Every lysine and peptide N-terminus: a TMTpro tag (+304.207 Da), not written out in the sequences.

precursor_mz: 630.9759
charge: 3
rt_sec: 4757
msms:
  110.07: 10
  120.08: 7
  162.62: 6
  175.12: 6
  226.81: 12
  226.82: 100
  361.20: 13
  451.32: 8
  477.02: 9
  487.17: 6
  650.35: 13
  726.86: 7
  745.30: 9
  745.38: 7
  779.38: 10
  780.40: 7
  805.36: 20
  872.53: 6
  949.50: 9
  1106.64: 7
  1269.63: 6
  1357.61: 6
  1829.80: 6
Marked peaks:
- immonium H, 110.07
- y(1), 175.12
- y(2), 361.20
- b(3), 650.35
- b(4), 779.38
- y(5), 805.36
- b(6), 949.50
Candidate sequences:
1. MVDELGHWEEWR (confidence 0.99)
Formula: C79[13C]7H124N20[15N]2O24S; Precursor error: +0.2 ppm; Intensity explained: 28%; Bonds covered: 6 of 11; Stretches of unproven order: M1-D3, L5-G6, W8-E10

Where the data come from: Digestion was done with trypsin. Acquisition instrument: Orbitrap Fusion Lumos.